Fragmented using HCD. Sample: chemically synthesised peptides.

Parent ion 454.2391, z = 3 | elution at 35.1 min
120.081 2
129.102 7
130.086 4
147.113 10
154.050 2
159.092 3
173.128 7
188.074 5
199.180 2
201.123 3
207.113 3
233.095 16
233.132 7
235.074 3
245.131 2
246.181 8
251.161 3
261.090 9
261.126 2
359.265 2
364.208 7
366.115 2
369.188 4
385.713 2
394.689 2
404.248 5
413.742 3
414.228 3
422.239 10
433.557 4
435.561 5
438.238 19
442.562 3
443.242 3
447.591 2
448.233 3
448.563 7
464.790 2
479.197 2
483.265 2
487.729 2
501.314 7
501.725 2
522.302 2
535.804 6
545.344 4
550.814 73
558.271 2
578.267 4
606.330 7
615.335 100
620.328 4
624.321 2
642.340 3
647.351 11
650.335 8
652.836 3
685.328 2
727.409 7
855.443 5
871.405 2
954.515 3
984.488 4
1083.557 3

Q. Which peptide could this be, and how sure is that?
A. MEGDRNIWIVK
Confidence: 0.99

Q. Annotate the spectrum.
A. 129.102 -> y1-H2O | 130.086 -> y1-NH3 | 147.113 -> y1 | 159.092 -> Imm-W | 233.095 -> a2 | 246.181 -> y2 | 261.090 -> b2 | 359.265 -> y3 | 448.233 -> parent-H2O^3 | 448.563 -> parent-NH3^3 | 464.790 -> y7^2 | 501.725 -> b8^2 | 522.302 -> y8^2 | 545.344 -> y4 | 550.814 -> y9^2 | 558.271 -> b9^2 | 606.330 -> y10-H2O^2 | 615.335 -> y10^2

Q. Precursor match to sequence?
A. Taking 454.2396 as the calculated m/z, the error equals -1.1 ppm.